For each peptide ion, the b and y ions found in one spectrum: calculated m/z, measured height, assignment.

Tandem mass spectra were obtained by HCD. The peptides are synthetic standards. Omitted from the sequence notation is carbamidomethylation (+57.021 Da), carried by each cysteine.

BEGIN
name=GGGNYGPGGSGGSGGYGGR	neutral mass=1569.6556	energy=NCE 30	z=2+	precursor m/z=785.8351
172.072 [5] [b3]
175.119 [2] [y1]
232.140 [4] [y2]
286.115 [18] [b4]
289.162 [10] [y3]
449.178 [16] [b5]
506.199 [10] [b6]
509.247 [3] [y5]
533.239 [48] [y13++]
561.750 [31] [y14++]
566.268 [12] [y6]
643.281 [19] [y15++]
653.300 [9] [y7]
710.322 [9] [y8]
767.343 [29] [y9]
854.375 [24] [y10]
911.397 [28] [y11]
968.418 [16] [y12]
1065.471 [94] [y13]
1122.492 [100] [y14]
1285.556 [11] [y15]
END

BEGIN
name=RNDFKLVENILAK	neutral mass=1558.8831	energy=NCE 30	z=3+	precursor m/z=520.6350
147.113 [28] [y1]
218.150 [27] [y2]
331.174 [8] [b5++]
331.234 [14] [y3]
386.178 [100] [b3]
387.716 [44] [b6++]
393.740 [4] [y7++]
437.251 [23] [b7++]
444.318 [3] [y4]
450.282 [5] [y8++]
501.772 [5] [b8++]
514.329 [11] [y9++]
533.247 [63] [b4]
558.361 [15] [y5]
558.793 [15] [b9++]
587.863 [26] [y10++]
615.336 [25] [b10++]
661.342 [61] [b5]
671.878 [9] [b11++]
687.404 [61] [y6]
707.396 [6] [b12++]
774.426 [9] [b6]
786.472 [71] [y7]
873.494 [4] [b7]
899.556 [42] [y8]
END

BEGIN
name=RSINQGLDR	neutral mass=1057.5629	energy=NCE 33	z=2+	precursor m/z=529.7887
175.119 [100] [y1]
244.140 [4] [b2]
290.146 [4] [y2]
357.224 [7] [b3]
460.251 [6] [y4]
471.267 [8] [b4]
588.310 [6] [y5]
599.326 [7] [b5]
656.347 [15] [b6]
702.353 [12] [y6]
769.432 [14] [b7]
815.437 [8] [y7]
884.458 [61] [b8]
902.469 [30] [y8]
END

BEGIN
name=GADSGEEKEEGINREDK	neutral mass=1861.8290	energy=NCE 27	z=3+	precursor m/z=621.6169
129.066 [31] [b2]
147.113 [8] [y1]
244.093 [21] [b3]
262.140 [16] [y2]
331.125 [9] [b4]
331.167 [1] [y5++]
388.146 [2] [b5]
416.220 [12] [y7++]
480.741 [8] [y8++]
517.189 [2] [b6]
545.262 [3] [y9++]
609.310 [12] [y10++]
646.231 [2] [b7]
661.326 [8] [y5]
673.831 [14] [y11++]
736.834 [1] [b14++]
738.352 [12] [y12++]
766.863 [56] [y13++]
801.356 [27] [b15++]
810.379 [63] [y14++]
831.432 [5] [y7]
858.869 [29] [b16++]
867.892 [100] [y15++]
903.369 [3] [b9]
960.474 [3] [y8]
1032.412 [3] [b10]
END

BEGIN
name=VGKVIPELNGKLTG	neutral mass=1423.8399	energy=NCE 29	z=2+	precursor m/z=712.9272
177.087 [3] [y2]
285.192 [31] [b3]
290.171 [2] [y3]
384.261 [62] [b4]
418.266 [4] [y4]
464.759 [3] [y9++]
475.287 [4] [y5]
497.345 [84] [b5]
521.301 [2] [y10++]
568.345 [2] [b11++]
589.330 [6] [y6]
594.397 [2] [b6]
624.887 [14] [b12++]
634.882 [4] [y12++]
663.393 [7] [y13++]
675.411 [6] [b13++]
702.414 [5] [y7]
831.457 [3] [y8]
928.510 [100] [y9]
950.567 [3] [b9]
1041.594 [24] [y10]
1135.683 [6] [b11]
1140.662 [11] [y11]
END

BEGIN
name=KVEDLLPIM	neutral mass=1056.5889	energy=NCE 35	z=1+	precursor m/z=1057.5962
228.171 [5] [b2]
263.142 [10] [y2]
357.213 [21] [b3]
360.195 [30] [y3]
472.240 [57] [b4]
585.324 [40] [b5]
698.408 [100] [b6]
795.461 [6] [b7]
908.545 [6] [b8]
END

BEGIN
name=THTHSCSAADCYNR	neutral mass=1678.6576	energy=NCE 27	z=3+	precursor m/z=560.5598
175.119 [5] [y1]
239.114 [31] [b2]
282.630 [7] [b5++]
289.162 [11] [y2]
306.632 [12] [y4++]
362.645 [26] [b6++]
364.145 [15] [y5++]
399.664 [15] [y6++]
406.161 [51] [b7++]
435.182 [5] [y7++]
441.680 [80] [b8++]
452.225 [33] [y3]
477.198 [46] [b9++]
478.698 [2] [y8++]
534.712 [38] [b10++]
558.714 [4] [y9++]
564.253 [6] [b5]
602.229 [4] [y10++]
612.256 [55] [y4]
614.727 [6] [b11++]
670.759 [4] [y11++]
696.259 [1] [b12++]
721.283 [38] [y12++]
724.283 [4] [b6]
727.283 [100] [y5]
753.280 [1] [b13++]
789.812 [5] [y13++]
798.320 [97] [y6]
811.315 [7] [b7]
869.357 [30] [y7]
882.352 [12] [b8]
953.389 [7] [b9]
956.389 [29] [y8]
1068.416 [6] [b10]
1116.420 [3] [y9]
1203.452 [4] [y10]
END

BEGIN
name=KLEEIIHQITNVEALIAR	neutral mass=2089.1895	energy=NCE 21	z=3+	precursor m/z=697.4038
496.282 [50] [b8++]
552.824 [100] [b9++]
672.404 [50] [y6]
709.904 [100] [b12++]
END

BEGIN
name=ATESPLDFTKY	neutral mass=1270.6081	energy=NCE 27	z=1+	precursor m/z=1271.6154
173.092 [4] [b2]
310.176 [14] [y2]
389.167 [11] [b4]
411.224 [8] [y3]
486.219 [6] [b5]
558.292 [45] [y4]
599.304 [11] [b6]
673.319 [44] [y5]
714.330 [49] [b7]
861.399 [58] [b8]
883.456 [100] [y7]
962.447 [51] [b9]
970.488 [51] [y8]
1090.542 [36] [b10]
1099.531 [11] [y9]
1200.578 [7] [y10]
END

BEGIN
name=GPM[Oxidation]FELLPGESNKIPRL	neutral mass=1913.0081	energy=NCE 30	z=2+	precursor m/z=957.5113
155.081 [1] [b2]
302.117 [8] [b3]
385.256 [17] [y3]
449.185 [5] [b4]
498.340 [4] [y4]
555.817 [2] [y10++]
578.228 [10] [b5]
612.359 [1] [y11++]
626.435 [1] [y5]
691.312 [15] [b6]
804.396 [13] [b7]
806.956 [1] [y14++]
827.510 [6] [y7]
901.449 [2] [b8]
956.552 [1] [y8]
1013.574 [4] [y9]
1110.627 [100] [y10]
1223.711 [20] [y11]
1336.795 [12] [y12]
1465.837 [6] [y13]
1529.767 [1] [b14]
1612.906 [3] [y14]
END

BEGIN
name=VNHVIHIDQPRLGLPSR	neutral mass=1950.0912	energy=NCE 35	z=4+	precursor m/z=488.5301
175.119 [20] [y1]
180.106 [3] [y3++]
214.119 [7] [b2]
262.151 [2] [y2]
350.698 [8] [b6++]
351.178 [36] [b3]
359.204 [19] [y3]
399.751 [2] [y7++]
448.277 [23] [y8++]
450.246 [12] [b4]
463.597 [33] [y12+++]
464.754 [3] [b8++]
501.291 [6] [y13+++]
512.307 [99] [y9++]
528.783 [2] [b9++]
529.309 [9] [y5]
534.314 [7] [y14+++]
563.330 [9] [b5]
569.820 [100] [y10++]
580.001 [30] [y15+++]
618.015 [18] [y16+++]
626.362 [87] [y11++]
642.393 [7] [y6]
655.360 [2] [b11++]
694.891 [58] [y12++]
700.389 [6] [b6]
751.434 [79] [y13++]
800.968 [33] [y14++]
895.547 [1] [y8]
1023.606 [2] [y9]
END

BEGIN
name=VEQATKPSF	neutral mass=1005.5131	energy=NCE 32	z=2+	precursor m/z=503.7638
166.086 [35] [y1]
229.118 [85] [b2]
253.118 [11] [y2]
290.160 [3] [y5++]
350.171 [100] [y3]
357.177 [23] [b3]
389.708 [9] [y7++]
428.214 [8] [b4]
454.230 [3] [y8++]
478.266 [41] [y4]
579.314 [42] [y5]
650.351 [74] [y6]
778.409 [49] [y7]
907.452 [24] [y8]
END

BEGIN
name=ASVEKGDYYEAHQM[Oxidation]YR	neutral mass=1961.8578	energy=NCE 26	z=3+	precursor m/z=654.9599
375.671 [29] [y5++]
387.187 [29] [b4]
411.190 [43] [y6++]
613.276 [43] [y4]
638.774 [29] [y9++]
675.802 [14] [b12++]
724.799 [100] [y11++]
750.335 [29] [y5]
788.846 [71] [y12++]
821.372 [29] [y6]
853.367 [57] [y13++]
902.902 [29] [y14++]
END

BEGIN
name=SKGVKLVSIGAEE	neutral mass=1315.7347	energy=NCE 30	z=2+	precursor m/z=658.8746
148.060 [100] [y1]
216.134 [44] [b2]
273.156 [5] [b3]
277.103 [63] [y2]
348.140 [15] [y3]
372.224 [27] [b4]
405.162 [32] [y4]
485.308 [24] [b10++]
500.319 [15] [b5]
518.246 [19] [y5]
520.827 [32] [b11++]
551.311 [24] [y11++]
585.348 [64] [b12++]
605.278 [29] [y6]
613.403 [20] [b6]
615.359 [3] [y12++]
704.346 [7] [y7]
712.472 [63] [b7]
799.504 [31] [b8]
817.430 [3] [y8]
912.588 [71] [b9]
945.525 [15] [y9]
969.609 [32] [b10]
1040.646 [83] [b11]
1044.594 [3] [y10]
1101.615 [39] [y11]
1169.689 [19] [b12]
END